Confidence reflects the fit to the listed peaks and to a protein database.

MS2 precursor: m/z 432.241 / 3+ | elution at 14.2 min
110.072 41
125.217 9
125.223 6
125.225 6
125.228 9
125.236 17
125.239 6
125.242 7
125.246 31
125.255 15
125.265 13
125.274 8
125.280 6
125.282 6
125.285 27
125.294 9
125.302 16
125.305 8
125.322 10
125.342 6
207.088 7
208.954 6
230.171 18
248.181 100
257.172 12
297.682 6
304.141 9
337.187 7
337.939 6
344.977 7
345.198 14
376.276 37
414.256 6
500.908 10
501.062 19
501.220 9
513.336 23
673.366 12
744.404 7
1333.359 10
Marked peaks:
| m/z | ion |
|---|---|
| 110.07 | Imm-H |
| 230.17 | intact tag |
| 257.17 | y2(2+) |
| 337.19 | y3(2+) |
| 376.28 | y1 |
| 414.26 | b2 |
| 513.34 | y2 |
| 673.37 | y3 |
| 744.40 | y4 |
Possible peptides:
  [TMT6plex]-PSHAC[Carbamidomethyl]HK[TMT6plex] (confidence 0.98)
Mods: a TMT 6/10/11-plex tag on the N-terminus, carbamidomethylation on C5 and a TMT 6/10/11-plex tag on K7 | Monoisotopic mass: 1293.7018 Da | Explained intensity: 28% | Bonds covered: 5 of 6 | Measured neutral mass: 1293.701 Da | Peptide ends: one end was not made by the enzyme | Residues the ladder does not order: P1-S2

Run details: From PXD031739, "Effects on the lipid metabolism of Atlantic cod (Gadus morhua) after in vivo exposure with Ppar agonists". Species: Gadus morhua. Conditions of this sample: material: liver. The proteins were cleaved with trypsin. Recorded with HCD fragmentation (instrument: Q Exactive).